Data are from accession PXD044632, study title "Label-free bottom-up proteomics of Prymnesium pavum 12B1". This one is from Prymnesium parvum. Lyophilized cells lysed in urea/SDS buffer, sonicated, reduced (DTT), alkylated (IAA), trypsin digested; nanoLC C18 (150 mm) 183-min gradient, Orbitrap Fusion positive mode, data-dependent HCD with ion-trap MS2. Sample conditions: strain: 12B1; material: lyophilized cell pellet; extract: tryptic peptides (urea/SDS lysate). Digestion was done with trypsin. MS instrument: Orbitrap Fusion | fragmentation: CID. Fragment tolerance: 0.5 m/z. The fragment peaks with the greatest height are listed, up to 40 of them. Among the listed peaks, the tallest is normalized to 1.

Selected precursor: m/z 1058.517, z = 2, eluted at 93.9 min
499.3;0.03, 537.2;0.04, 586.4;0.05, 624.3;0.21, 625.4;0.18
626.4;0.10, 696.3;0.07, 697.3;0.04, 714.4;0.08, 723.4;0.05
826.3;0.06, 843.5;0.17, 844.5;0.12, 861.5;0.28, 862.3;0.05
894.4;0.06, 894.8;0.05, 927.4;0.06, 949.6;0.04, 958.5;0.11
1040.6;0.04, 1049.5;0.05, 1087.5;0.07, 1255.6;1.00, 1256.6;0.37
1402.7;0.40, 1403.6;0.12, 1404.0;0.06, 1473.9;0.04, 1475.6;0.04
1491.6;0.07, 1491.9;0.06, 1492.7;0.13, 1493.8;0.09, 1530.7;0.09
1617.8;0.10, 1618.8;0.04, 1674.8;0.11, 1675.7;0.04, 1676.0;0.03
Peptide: SLQLGSQFPAC[Carbamidomethyl]GFVSSTTTK (confidence 99%)
Elemental formula: C92H146N24O31S; Calculated monoisotopic mass: 2115.0307 Da; Bond coverage: 12 of 19; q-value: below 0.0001; Protein: Phospholipase B-like (AB1Y20_011495, A0AB34IJY7); Protein positions: 214-233; Neutral mass: 2115.019 Da
Matched peaks: 537.2 is y5, 624.3 is y6, 723.4 is y7, 927.4 is y9, 1087.5 is y10, 1255.6 is y12, 1402.7 is y13, 1530.7 is y14, 1617.8 is y15, 1674.8 is y16, 894.4 is y17++, 499.3 is b5, 586.4 is b6, 714.4 is b7, 861.5 is b8, 958.5 is b9, 1492.7 is b14, 949.6 is y18-H2O++, 696.3 is b7-H2O, 843.5 is b8-H2O, 1049.5 is parent-H2O++, 862.3 is b8 13C, 1256.6 is y12 13C, 1403.6 is y13 13C, 1493.8 is b14 13C, 1618.8 is y15 13C, 1675.7 is y16 13C